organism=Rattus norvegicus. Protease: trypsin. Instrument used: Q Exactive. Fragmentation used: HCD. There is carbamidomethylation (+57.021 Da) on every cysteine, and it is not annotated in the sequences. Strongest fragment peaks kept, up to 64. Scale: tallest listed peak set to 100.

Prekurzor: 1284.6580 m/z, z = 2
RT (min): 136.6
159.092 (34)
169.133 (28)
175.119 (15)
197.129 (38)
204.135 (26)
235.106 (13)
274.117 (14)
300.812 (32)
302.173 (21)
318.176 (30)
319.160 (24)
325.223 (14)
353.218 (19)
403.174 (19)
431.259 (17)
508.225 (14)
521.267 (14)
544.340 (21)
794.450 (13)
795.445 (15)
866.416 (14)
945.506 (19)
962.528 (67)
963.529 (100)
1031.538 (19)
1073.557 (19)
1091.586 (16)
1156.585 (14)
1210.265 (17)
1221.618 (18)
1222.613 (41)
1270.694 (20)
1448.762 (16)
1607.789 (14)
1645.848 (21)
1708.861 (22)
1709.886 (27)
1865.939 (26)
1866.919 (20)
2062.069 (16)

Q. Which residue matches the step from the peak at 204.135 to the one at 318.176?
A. A difference of 114.041 is observed; it matches asparagine (N), residue mass 114.043.

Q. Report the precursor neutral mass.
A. By the relation M = (m/z − 1.00728) × 2, M is 2567.301 Da.

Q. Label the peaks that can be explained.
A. 204.14 -> y2 | 318.18 -> y3 | 431.26 -> y4 | 544.34 -> y5 | 794.45 -> y7 | 962.53 -> y9 | 1221.62 -> y11 | 1448.76 -> y13 | 1708.86 -> y15 | 235.11 -> b2 | 508.23 -> b4 | 945.51 -> y9-NH3 | 1073.56 -> y10-NH3 | 403.17 -> b3-H2O | 353.22 -> PVGV internal | 159.09 -> Imm-W

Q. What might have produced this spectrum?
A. FSWSPVGVLM[Oxidation]NIMQPASYLLNGK
Conf.: confident, 99%

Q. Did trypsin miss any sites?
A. Zero.

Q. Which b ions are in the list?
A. b2 and b4.

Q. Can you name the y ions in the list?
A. y2, y3, y4, y5, y7, y9, y11, y13 and y15.

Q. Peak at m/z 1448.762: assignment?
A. m/z 1448.762: y13, the last 13 residues (NIMQPASYLLNGK), charge 1+.